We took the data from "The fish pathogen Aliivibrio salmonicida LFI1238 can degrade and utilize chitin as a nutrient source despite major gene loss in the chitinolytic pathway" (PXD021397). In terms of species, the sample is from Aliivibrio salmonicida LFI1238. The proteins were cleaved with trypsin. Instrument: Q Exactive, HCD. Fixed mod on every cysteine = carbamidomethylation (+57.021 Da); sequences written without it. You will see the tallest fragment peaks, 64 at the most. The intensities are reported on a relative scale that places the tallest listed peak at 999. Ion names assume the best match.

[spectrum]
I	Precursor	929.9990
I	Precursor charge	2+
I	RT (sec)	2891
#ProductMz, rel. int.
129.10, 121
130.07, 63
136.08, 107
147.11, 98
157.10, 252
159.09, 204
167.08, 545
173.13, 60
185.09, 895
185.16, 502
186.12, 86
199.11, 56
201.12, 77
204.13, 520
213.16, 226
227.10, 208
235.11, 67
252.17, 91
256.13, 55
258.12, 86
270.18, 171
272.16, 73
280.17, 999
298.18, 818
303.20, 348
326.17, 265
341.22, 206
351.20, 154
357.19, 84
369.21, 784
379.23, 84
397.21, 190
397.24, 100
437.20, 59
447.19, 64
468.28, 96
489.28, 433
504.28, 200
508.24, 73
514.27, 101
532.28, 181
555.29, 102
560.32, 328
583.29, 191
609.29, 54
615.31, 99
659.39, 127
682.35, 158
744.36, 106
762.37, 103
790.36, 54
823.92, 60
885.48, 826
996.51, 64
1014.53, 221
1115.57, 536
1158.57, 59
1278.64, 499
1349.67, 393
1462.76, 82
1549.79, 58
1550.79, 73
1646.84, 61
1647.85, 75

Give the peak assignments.
280.17 = int IPS-H2O, 185.09 = int PS, 885.48 = y8, 298.18 = int IPS, 369.21 = int PSIA, 167.08 = int PS-H2O, 1115.57 = y10, 204.13 = y2, 185.16 = a2, 1278.64 = y11, 489.28 = y4, 1349.67 = y12, 303.20 = y3, 560.32 = y5, 326.17 = int PEV, 157.10 = int VG, 213.16 = b2, 1014.53 = y9, 227.10 = int EP, 159.09 = imm(W), 583.29 = int PEVAW, 397.21 = int PEVA, 532.28 = int PSIAY, 682.35 = int PEVAWV, 659.39 = y6, 129.10 = y1-H2O, 136.08 = imm(Y), 397.24 = b4, 147.11 = y1, 186.12 = y2-H2O, 258.12 = int AW, 379.23 = b4-H2O, 357.19 = int VAW, 1462.76 = y13, 201.12 = int SI, 1647.85 = y15 isotope, 272.16 = int SIA, 1550.79 = y14 isotope, 235.11 = int AY, 996.51 = y9-H2O, 1646.84 = y15, 823.92 = y15++, 173.13 = int SI-CO, 1549.79 = y14, 199.11 = int EP-CO

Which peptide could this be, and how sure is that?
VIPSIAYTEPEVAWVGK, probability 99%

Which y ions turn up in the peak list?
y1, y2, y3, y4, y5, y6, y8, y9, y10, y11, y12, y13, y14 and y15.

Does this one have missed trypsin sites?
None.